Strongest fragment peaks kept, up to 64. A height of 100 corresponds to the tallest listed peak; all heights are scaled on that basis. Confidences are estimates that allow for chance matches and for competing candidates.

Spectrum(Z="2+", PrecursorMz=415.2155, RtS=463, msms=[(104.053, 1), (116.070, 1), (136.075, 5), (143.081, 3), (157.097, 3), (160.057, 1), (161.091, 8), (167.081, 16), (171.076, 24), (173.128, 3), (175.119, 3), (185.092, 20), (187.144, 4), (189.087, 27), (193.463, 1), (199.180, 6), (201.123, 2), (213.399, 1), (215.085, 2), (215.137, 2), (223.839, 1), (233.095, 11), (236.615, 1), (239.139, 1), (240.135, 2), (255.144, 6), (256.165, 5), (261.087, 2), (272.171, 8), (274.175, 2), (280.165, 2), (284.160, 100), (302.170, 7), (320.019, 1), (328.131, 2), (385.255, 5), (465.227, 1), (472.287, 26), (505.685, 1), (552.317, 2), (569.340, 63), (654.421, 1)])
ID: EMPSLPR
Estimated confidence: almost certain
Close rivals: -
Mods: none
Molecular formula: C35H60N10O11S
Calculated mass: 828.4164 Da
Explained intensity: 33%
Cleavages seen: 5 of 6
Residues whose order the peaks leave open: E1-M2
Interpreted peaks:
y1 175.119
y2 272.171
y3 385.255
y4 472.287
y5 569.340
b2 261.087
y2-17 255.144
y5-17 552.317
a2 233.095
imm. M 104.053

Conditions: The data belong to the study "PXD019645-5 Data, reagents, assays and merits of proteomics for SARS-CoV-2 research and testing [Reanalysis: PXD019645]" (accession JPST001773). Protein digestion was performed with trypsin. Instrument | Orbitrap Fusion Lumos.